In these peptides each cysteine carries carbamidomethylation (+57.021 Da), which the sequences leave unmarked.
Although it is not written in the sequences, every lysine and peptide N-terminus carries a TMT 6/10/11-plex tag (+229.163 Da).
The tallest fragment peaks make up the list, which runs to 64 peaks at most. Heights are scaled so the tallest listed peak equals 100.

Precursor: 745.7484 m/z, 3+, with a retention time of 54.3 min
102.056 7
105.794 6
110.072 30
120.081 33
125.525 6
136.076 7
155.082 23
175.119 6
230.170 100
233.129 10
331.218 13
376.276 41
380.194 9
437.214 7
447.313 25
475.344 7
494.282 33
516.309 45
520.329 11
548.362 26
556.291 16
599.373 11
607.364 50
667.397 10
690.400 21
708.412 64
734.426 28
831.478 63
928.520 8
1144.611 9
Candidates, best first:
1. TYITPPGQGFLPGETAK | 99%
PTMs: only the fixed ones | Formula: C98[13C]8H165N21[15N]2O29 | Share of listed intensity explained: 77% | Bond coverage: 10 of 16 | Neutral mass: 2234.223 Da | Residues whose order the peaks leave open: P5-G9, F10-L11, G13-E14
Interpreted peaks:
immonium E 102.056
immonium F 120.081
immonium Y 136.076
PG internal 155.082
whole tag 230.170
b1 331.218
y1 376.276
PPGQ internal 380.194
PPGQG internal 437.214
y2 447.313
b2 494.282
y3 548.362
b3 607.364
b4-H2O 690.400
b4 708.412
y5 734.426
y6 831.478
b9 1144.611

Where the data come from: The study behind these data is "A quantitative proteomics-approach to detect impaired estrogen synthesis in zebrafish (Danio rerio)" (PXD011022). organism=Danio rerio. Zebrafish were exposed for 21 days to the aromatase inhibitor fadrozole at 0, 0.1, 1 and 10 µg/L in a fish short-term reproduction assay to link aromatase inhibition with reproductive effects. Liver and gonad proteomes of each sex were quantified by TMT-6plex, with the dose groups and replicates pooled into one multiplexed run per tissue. The sample: material: testis; time: 21 days exposure. The sample was digested using trypsin. Acquisition instrument: Q Exactive.